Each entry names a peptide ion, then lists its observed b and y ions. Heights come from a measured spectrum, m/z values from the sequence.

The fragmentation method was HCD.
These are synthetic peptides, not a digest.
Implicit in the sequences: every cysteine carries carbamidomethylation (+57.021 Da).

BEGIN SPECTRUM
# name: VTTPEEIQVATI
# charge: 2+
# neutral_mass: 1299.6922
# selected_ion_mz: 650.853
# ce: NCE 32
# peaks
132.102:33.0% [y1]
201.123:14.0% [b2]
233.150:100.0% [y2]
304.187:5.0% [y3]
528.266:5.0% [b5]
657.309:25.0% [b6]
770.393:13.0% [b7]
898.452:35.0% [b8]
997.520:11.0% [b9]
END SPECTRUM

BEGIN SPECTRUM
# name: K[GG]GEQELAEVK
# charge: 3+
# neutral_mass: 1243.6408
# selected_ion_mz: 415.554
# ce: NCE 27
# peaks
147.113:17.0% [y1]
215.108:4.0% [b3++]
223.634:2.0% [y4++]
246.181:38.0% [y2]
279.138:5.0% [b4++]
280.176:6.0% [y5++]
300.167:24.0% [b2]
343.659:3.0% [b5++]
375.224:17.0% [y3]
429.209:29.0% [b3]
446.261:100.0% [y4]
500.241:3.0% [b8++]
557.268:32.0% [b4]
559.345:54.0% [y5]
686.310:52.0% [b5]
688.388:21.0% [y6]
816.446:3.0% [y7]
END SPECTRUM

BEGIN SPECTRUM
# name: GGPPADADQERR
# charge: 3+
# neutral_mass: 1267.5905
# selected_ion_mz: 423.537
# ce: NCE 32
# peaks
115.050:2.0% [b2]
166.114:2.0% [y2++]
175.119:7.0% [y1]
212.103:2.0% [b3]
294.664:12.0% [y4++]
331.220:5.0% [y2]
387.696:24.0% [y6++]
445.210:7.0% [y7++]
480.728:15.0% [y8++]
529.255:100.0% [y9++]
577.781:6.0% [y10++]
588.321:4.0% [y4]
END SPECTRUM

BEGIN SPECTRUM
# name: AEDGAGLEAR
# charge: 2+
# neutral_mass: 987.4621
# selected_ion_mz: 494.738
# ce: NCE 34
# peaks
175.119:17.0% [y1]
201.087:42.0% [b2]
246.156:18.0% [y2]
316.114:7.0% [b3]
373.135:4.0% [b4]
375.199:17.0% [y3]
488.283:11.0% [y4]
545.304:72.0% [y5]
616.341:20.0% [y6]
673.363:70.0% [y7]
788.390:100.0% [y8]
917.432:3.0% [y9]
END SPECTRUM